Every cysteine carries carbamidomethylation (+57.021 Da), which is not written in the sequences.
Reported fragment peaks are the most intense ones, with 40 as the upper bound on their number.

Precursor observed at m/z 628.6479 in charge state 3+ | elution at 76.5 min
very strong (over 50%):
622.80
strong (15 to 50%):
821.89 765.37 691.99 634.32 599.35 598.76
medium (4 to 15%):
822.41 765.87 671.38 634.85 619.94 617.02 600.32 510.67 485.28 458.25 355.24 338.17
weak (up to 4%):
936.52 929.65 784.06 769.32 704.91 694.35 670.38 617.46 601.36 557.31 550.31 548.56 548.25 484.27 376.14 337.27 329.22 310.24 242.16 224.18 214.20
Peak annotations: 329.22 y3 +GPR | 458.25 y4 +E | 557.31 y5 +V | 694.35 y6 +H | 822.41 y7 +Q | 936.52 y8 +N | 550.31 y9^2 +Y | 598.76 y10^2 +P | 634.32 y11^2 +A | 691.99 y12^2 +D | 765.37 y13^2 +F | 821.89 y14^2 +I | 242.16 b2 +QL | 355.24 b3 +I | 617.46 b5 +FD | 224.18 b2-H2O | 337.27 b3-H2O | 338.17 b3-NH3 | 485.28 b4-NH3 | 670.38 b6-H2O | 671.38 b6-NH3 | 214.20 a2 | 622.80 precursor-H2O^3
Sequence: QLIFDAPYNQHVEGPR - secure
Mods: none
Molecular formula: C85H126N24O25
Calculated mass: 1882.9326 Da
Cleavages seen: 12 of 15
Protein match: Glycosyl transferase family 1 domain-containing protein (AB1Y20_005639, A0AB34J6M2)
Residues: 563-578
Measured neutral mass: 1882.922 Da
Stretches of unproven order: Q1-L2, G14-R16

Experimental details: The sample was taken from Prymnesium parvum. The sample: strain: 12B1; material: lyophilized cell pellet; extract: tryptic peptides (urea/SDS lysate). The enzyme used for digestion was trypsin. Instrument and fragmentation method: Orbitrap Fusion, CID. MS2 resolution: low (0.5 m/z tolerance).